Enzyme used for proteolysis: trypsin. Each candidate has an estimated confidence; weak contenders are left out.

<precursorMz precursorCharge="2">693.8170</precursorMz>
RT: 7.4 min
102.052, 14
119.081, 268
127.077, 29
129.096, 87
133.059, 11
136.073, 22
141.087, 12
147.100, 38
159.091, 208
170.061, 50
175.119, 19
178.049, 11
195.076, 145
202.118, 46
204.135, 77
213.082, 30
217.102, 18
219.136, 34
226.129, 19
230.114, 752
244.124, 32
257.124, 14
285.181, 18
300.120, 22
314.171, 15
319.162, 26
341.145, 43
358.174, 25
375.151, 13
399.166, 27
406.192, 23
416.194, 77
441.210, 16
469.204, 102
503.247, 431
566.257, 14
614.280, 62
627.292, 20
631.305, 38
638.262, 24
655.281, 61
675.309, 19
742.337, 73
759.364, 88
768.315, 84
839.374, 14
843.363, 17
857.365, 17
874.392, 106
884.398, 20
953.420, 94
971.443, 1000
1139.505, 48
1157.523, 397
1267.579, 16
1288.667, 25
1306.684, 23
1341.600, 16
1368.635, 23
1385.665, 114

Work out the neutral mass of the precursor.
With 1.00728 as the proton mass, (m/z − 1.00728) × 2 = 1385.619 Da.

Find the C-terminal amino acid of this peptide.
Residue: lysine (K).

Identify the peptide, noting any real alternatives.
TQWPDQQPSDGK
Match confidence: 99%

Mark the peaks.
204.135	y2+
319.162	y3+
406.192	y4+
503.247	y5+
631.305	y6+
759.364	y7+
874.392	y8+
971.443	y9+
1157.523	y10+
230.114	b2+
416.194	b3+
884.398	b7+
614.280	y6-NH3+
742.337	y7-NH3+
857.365	y8-NH3+
1139.505	y10-H2O+
1267.579	y11-H2O+
399.166	b3-NH3+
202.118	a2+
257.124	internal-QQ
300.120	internal-PSD
341.145	internal-PDQ
441.210	internal-QQPS
469.204	internal-PDQQ
566.257	internal-PDQQP
159.091	imm. W

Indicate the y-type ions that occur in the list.
y2, y3, y4, y5, y6, y7, y8, y9 and y10.